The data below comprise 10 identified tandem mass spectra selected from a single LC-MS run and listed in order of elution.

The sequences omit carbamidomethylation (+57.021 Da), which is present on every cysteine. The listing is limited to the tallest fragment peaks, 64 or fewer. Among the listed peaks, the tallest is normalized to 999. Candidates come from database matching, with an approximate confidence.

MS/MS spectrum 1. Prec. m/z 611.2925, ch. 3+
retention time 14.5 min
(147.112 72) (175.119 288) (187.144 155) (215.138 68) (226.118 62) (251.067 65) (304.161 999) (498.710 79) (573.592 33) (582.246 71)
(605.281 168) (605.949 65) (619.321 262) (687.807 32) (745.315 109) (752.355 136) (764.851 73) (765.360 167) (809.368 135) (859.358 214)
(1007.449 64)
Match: LTDKSYKHNYYDER
Confidence: 99%
Other possibilities: none
Formula: C81H118N22O27 | Error: +1.1 ppm
Assigned peaks:
(147.112 72)[n/a] (175.119 288)[y1] (187.144 155)[a2] (215.138 68)[b2] (226.118 62)[n/a] (251.067 65)[n/a] (304.161 999)[y2] (498.710 79)[y7 2+] (573.592 33)[y13 3+] (582.246 71)[y4]
(605.281 168)[parent-H2O 3+] (605.949 65)[n/a] (619.321 262)[n/a] (687.807 32)[y10 2+] (745.315 109)[y5] (752.355 136)[n/a] (764.851 73)[b12 2+] (765.360 167)[n/a] (809.368 135)[y12 2+] (859.358 214)[y6]
(1007.449 64)[n/a]

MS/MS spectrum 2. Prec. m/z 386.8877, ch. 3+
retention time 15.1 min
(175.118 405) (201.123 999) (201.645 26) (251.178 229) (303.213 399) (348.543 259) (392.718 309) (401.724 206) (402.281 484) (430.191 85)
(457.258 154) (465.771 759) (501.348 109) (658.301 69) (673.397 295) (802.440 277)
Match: DIKEGDVVKR
Confidence: 99%
Other possibilities: none
Formula: C49H87N15O17 | Error: +0.7 ppm
Assigned peaks:
(175.118 405)[y1] (201.123 999)[a2] (201.645 26)[y3 2+] (251.178 229)[y4 2+] (303.213 399)[y2] (348.543 259)[y9 3+] (392.718 309)[y7-H2O 2+] (401.724 206)[y7 2+] (402.281 484)[y3] (430.191 85)[int. KEGD]
(457.258 154)[y8-NH3 2+] (465.771 759)[y8 2+] (501.348 109)[y4] (658.301 69)[b6] (673.397 295)[y6] (802.440 277)[y7]

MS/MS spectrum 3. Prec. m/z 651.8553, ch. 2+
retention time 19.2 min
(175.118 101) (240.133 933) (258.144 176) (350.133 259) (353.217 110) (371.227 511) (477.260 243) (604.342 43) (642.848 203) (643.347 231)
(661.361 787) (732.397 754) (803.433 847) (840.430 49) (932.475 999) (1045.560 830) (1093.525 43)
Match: EKIEAAGGSLTAR
Confidence: 99%
Other possibilities: none
Formula: C54H95N17O20 | Error: +1.6 ppm
Assigned peaks:
(175.118 101)[y1] (240.133 933)[b2-H2O] (258.144 176)[b2] (350.133 259)[n/a] (353.217 110)[b3-H2O] (371.227 511)[b3] (477.260 243)[n/a] (604.342 43)[y6] (642.848 203)[parent-H2O 2+] (643.347 231)[parent-H2O 2+ M+1]
(661.361 787)[y7] (732.397 754)[y8] (803.433 847)[y9] (840.430 49)[n/a] (932.475 999)[y10] (1045.560 830)[y11] (1093.525 43)[n/a]

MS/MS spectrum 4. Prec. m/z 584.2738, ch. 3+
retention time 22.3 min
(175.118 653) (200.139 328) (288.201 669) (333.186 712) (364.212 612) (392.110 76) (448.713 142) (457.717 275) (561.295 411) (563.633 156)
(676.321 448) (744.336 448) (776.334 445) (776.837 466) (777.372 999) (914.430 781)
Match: AKDEM[Oxidation]FVHTDIDSAR
Confidence: 99%
Other possibilities: none
Formula: C73H115N21O27S | Error: +0.2 ppm
Assigned peaks:
(175.118 653)[y1] (200.139 328)[b2] (288.201 669)[n/a] (333.186 712)[y3] (364.212 612)[n/a] (392.110 76)[int. DEM[Oxidation]] (448.713 142)[y8-H2O 2+] (457.717 275)[y8 2+] (561.295 411)[y5] (563.633 156)[n/a]
(676.321 448)[y6] (744.336 448)[y13-CH4SO 2+] (776.334 445)[y13 2+] (776.837 466)[y13 2+ M+1] (777.372 999)[y7] (914.430 781)[y8]

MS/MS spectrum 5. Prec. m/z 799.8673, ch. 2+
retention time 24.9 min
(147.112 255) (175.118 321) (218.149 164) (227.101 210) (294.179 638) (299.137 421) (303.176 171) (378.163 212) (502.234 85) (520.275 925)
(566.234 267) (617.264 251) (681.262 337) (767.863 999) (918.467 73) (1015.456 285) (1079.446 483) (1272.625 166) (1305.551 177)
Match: RFM[Oxidation]DDQAAGAPEFK
Confidence: 90%
Other possibilities: none
Formula: C69H103N19O23S | Error: +0.3 ppm
Assigned peaks:
(147.112 255)[y1] (175.118 321)[n/a] (218.149 164)[n/a] (227.101 210)[int. PE] (294.179 638)[y2] (299.137 421)[n/a] (303.176 171)[n/a] (378.163 212)[n/a] (502.234 85)[b4-CH4SO] (520.275 925)[y4]
(566.234 267)[b4] (617.264 251)[b5-CH4SO] (681.262 337)[b5] (767.863 999)[parent-CH4SO 2+] (918.467 73)[y9] (1015.456 285)[b10-CH4SO] (1079.446 483)[b10] (1272.625 166)[n/a] (1305.551 177)[b12]

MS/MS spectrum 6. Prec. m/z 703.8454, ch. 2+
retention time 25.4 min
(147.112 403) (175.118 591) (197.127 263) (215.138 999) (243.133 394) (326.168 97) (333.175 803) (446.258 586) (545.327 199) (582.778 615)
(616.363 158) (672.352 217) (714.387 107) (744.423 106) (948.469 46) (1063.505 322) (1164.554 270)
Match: ELTDGM[Oxidation]QAVIGEK
Confidence: 99%
Other possibilities: none
Formula: C58H99N15O23S | Error: +0.2 ppm
Assigned peaks:
(147.112 403)[y1] (175.118 591)[n/a] (197.127 263)[n/a] (215.138 999)[a2] (243.133 394)[b2] (326.168 97)[b3-H2O] (333.175 803)[y3] (446.258 586)[y4] (545.327 199)[y5] (582.778 615)[y11 2+]
(616.363 158)[y6] (672.352 217)[n/a] (714.387 107)[n/a] (744.423 106)[y7] (948.469 46)[y9] (1063.505 322)[y10] (1164.554 270)[y11]

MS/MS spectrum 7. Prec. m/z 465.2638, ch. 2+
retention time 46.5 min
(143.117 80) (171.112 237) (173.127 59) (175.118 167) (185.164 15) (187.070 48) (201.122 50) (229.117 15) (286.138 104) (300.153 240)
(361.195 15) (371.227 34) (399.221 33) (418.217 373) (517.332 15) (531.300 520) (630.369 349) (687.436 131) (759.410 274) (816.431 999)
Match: IGEVLGWR
Confidence: 99%
Other possibilities: none
Formula: C43H68N12O11 | Error: -0.0 ppm
Assigned peaks:
(143.117 80)[a2] (171.112 237)[b2] (173.127 59)[n/a] (175.118 167)[y1] (185.164 15)[n/a] (187.070 48)[int. GE] (201.122 50)[int. EV-CO] (229.117 15)[int. EV] (286.138 104)[int. GEV] (300.153 240)[b3]
(361.195 15)[y2] (371.227 34)[a4] (399.221 33)[b4] (418.217 373)[y3] (517.332 15)[n/a] (531.300 520)[y4] (630.369 349)[y5] (687.436 131)[n/a] (759.410 274)[y6] (816.431 999)[y7]

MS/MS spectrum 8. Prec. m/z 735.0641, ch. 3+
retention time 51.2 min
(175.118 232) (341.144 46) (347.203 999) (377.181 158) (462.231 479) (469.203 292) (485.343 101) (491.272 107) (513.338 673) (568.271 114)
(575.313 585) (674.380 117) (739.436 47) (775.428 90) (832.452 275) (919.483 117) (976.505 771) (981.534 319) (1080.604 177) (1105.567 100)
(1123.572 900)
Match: KITGLPENQVFGSGTVLDTAR
Confidence: 99%
Other possibilities: none
Formula: C96H159N27O32 | Error: +2.7 ppm
Assigned peaks:
(175.118 232)[y1] (341.144 46)[int. PEN] (347.203 999)[y3] (377.181 158)[n/a] (462.231 479)[y4] (469.203 292)[int. PENQ] (485.343 101)[a5] (491.272 107)[b9 2+] (513.338 673)[b5] (568.271 114)[int. PENQV]
(575.313 585)[y5] (674.380 117)[y6] (739.436 47)[b7] (775.428 90)[y7] (832.452 275)[y8] (919.483 117)[y9] (976.505 771)[y10] (981.534 319)[b9] (1080.604 177)[b10] (1105.567 100)[y11-H2O]
(1123.572 900)[y11]

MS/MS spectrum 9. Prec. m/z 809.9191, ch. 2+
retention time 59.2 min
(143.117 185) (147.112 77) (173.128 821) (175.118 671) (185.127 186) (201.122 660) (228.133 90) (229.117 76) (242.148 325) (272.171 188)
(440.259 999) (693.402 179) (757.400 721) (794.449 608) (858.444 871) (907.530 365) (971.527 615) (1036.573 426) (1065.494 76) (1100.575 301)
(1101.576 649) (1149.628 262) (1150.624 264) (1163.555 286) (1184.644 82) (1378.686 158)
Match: SLGNFELTGLM[Oxidation]PAPR
Confidence: 99%
Other possibilities: none
Formula: C71H115N19O22S | Error: +3.2 ppm
Assigned peaks:
(143.117 185)[n/a] (147.112 77)[n/a] (173.128 821)[a2] (175.118 671)[y1] (185.127 186)[n/a] (201.122 660)[b2] (228.133 90)[n/a] (229.117 76)[n/a] (242.148 325)[n/a] (272.171 188)[y2]
(440.259 999)[y4] (693.402 179)[y7-CH4SO] (757.400 721)[y7] (794.449 608)[y8-CH4SO] (858.444 871)[y8] (907.530 365)[y9-CH4SO] (971.527 615)[y9] (1036.573 426)[y10-CH4SO] (1065.494 76)[n/a] (1100.575 301)[y10]
(1101.576 649)[n/a] (1149.628 262)[n/a] (1150.624 264)[n/a] (1163.555 286)[n/a] (1184.644 82)[n/a] (1378.686 158)[n/a]

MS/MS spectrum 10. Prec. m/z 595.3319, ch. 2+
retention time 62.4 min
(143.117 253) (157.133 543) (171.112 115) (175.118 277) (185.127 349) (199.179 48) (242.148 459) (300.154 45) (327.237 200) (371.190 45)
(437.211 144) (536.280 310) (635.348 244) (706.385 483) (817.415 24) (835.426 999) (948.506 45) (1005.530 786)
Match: ALGIEAVVFDR
Confidence: 99%
Other possibilities: none
Formula: C54H88N14O16 | Error: -0.9 ppm
Assigned peaks:
(143.117 253)[int. LG-CO] (157.133 543)[a2] (171.112 115)[int. LG] (175.118 277)[y1] (185.127 349)[b2] (199.179 48)[n/a] (242.148 459)[b3] (300.154 45)[int. GIE] (327.237 200)[n/a] (371.190 45)[int. GIEA]
(437.211 144)[y3] (536.280 310)[y4] (635.348 244)[y5] (706.385 483)[y6] (817.415 24)[y7-H2O] (835.426 999)[y7] (948.506 45)[y8] (1005.530 786)[y9]

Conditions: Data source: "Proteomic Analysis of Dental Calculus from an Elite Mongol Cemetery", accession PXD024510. Shotgun palaeoproteomics of ancient human dental calculus from Mongol-era elite individuals in permafrost burials was used to detect dietary proteins, especially milk proteins from yak, horse, cattle and sheep/goat. Calculus from 11 adult individuals was analysed, one run per individual, with no experimental groups. The sample: organism: Homo sapiens; material: dental calculus (archaeological); extract: SP3 protein extraction, trypsin digest. Peptides were generated by digestion with trypsin.